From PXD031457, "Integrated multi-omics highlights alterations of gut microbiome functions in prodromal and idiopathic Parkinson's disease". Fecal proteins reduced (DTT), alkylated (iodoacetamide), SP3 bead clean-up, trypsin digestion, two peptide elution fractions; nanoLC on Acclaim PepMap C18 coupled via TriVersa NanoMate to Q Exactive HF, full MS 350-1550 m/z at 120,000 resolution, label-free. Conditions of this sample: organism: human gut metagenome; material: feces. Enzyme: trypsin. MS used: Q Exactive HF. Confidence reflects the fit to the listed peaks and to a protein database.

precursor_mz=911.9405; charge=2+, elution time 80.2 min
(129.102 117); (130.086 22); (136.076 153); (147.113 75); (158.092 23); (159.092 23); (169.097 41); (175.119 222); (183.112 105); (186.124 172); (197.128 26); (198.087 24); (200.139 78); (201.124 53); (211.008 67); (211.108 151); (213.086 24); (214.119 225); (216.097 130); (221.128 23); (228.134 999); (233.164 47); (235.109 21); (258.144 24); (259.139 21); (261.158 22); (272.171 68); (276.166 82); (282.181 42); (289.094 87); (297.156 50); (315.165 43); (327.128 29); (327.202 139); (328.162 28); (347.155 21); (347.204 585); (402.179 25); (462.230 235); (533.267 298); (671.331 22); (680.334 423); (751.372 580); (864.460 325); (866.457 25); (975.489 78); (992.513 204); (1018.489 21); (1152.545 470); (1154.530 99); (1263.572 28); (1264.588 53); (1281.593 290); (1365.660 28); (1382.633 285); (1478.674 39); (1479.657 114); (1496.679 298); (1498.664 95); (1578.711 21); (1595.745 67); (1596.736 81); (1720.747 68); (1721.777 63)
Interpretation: INVNTEC(cam)QLS(fo)FAAATR, fairly high
Modified residues: carbamidomethylation on C7 and formylation on S10; Chemical formula: C76H123N23O27S; Share of listed intensity explained: 71%; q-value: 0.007; Observed mass: 1821.866 Da
Fragment assignments:
y1-NH3: 158.092
y1: 175.119
internal NV-CO: 186.124
internal NT-H2O: 198.087
a2: 200.139
b2-NH3: 211.108
internal NV: 214.119
internal NT: 216.097
b2: 228.134
y2-NH3: 259.139
y2: 276.166
internal C(cam)Q: 289.094
internal VNT-H2O: 297.156
internal VNT: 315.165
b3: 327.202
internal NVN: 328.162
y3: 347.204
internal C(cam)QL: 402.179
b6: 671.331
y7: 751.372
y8: 864.460
y9-NH3: 975.489
y9: 992.513
y10: 1152.545
y11-H2O: 1263.572
y11: 1281.593
y12: 1382.633
y13-H2O: 1478.674
y13-NH3: 1479.657
y13: 1496.679
y14-NH3: 1578.711
y14: 1595.745
y14 isotope: 1596.736